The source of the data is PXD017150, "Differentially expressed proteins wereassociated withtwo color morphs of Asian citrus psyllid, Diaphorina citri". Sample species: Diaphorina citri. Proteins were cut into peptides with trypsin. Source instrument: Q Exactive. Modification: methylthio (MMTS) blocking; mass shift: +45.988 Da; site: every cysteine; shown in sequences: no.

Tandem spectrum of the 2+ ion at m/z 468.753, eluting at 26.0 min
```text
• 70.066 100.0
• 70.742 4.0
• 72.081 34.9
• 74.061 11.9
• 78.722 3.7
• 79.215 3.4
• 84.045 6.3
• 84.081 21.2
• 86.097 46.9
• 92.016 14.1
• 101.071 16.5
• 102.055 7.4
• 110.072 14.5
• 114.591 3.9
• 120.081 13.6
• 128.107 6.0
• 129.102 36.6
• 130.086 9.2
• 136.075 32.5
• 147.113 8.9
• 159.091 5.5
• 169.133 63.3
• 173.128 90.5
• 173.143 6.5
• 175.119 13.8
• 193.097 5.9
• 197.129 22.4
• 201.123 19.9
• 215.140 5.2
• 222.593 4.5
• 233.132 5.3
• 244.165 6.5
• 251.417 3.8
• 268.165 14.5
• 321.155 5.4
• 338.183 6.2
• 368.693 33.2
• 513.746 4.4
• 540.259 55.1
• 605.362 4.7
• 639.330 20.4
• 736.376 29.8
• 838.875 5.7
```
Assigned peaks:
mz,ion
175.12,y(1)
338.18,y(2)
540.26,y(4)
639.33,y(5)
736.38,y(6)
368.69,y(6)++
201.12,b(2)
321.16,y(2)-NH3
74.06,a(1)
173.13,a(2)
169.13,VP-CO internal
197.13,VP internal
268.17,PVA internal
70.07,imm(P)
72.08,imm(V)
136.08,imm(Y)
Sequence: TVPVAMYR
Conf.: 99%
Modifications: none
Elemental formula: C42H69N11O11S
Matched intensity: 67%
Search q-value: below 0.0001